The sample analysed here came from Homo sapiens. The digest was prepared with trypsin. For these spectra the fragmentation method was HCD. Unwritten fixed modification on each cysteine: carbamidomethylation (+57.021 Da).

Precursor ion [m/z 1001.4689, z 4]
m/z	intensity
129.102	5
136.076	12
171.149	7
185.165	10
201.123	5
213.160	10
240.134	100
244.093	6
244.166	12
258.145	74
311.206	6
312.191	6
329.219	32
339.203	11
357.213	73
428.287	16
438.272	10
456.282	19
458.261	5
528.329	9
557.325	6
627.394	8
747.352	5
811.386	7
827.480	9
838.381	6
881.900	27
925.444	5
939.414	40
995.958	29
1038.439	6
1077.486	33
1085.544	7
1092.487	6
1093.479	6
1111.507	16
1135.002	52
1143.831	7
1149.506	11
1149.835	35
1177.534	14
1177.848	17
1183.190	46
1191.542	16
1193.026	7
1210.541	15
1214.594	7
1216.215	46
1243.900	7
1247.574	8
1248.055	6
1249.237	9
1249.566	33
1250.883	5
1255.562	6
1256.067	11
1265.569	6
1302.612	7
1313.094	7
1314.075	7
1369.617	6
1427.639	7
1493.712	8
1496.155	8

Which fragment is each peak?
129.102: y1-H2O | 136.076: imm(Y) | 185.165: internal LV-CO | 201.123: internal SL | 213.160: internal LV | 240.134: b3-H2O | 244.093: internal DQ | 244.166: y2 | 258.145: b3 | 329.219: a4 | 339.203: b4-H2O | 357.213: b4 | 428.287: a5 | 438.272: b5-H2O | 456.282: b5 | 528.329: y4 | 557.325: b6 | 627.394: y5 | 747.352: b15^2+ | 811.386: b16^2+ | 827.480: y7 | 838.381: y14^2+ | 881.900: y15^2+ | 925.444: b18^2+ | 939.414: y16^2+ | 995.958: y17^2+ | 1077.486: y18^2+ | 1085.544: y9 | 1092.487: y28^3+ | 1111.507: y29^3+ | 1135.002: y19^2+ | 1149.506: y30^3+ | 1149.835: y30^3+ isotope | 1183.190: y31^3+ | 1191.542: y20^2+ | 1214.594: y10 | 1216.215: y32^3+ | 1249.237: y33^3+ | 1249.566: y33^3+ isotope | 1255.562: y21^2+ | 1256.067: y21^2+ isotope | 1313.094: y22^2+ | 1369.617: y23^2+ | 1493.712: b15

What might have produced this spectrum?
GSLVVTNGGVEHDLDQIDYIDSCTAEEEEAEVRQPK
Confidence: 0.99

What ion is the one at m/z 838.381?
The annotation at m/z 838.381 is y14^2+, which stands for the last 14 residues (CTAEEEEAEVRQPK), charge 2+.

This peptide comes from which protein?
DISP complex protein LRCH3 (LRCH3, Q96II8), residues 359 to 394.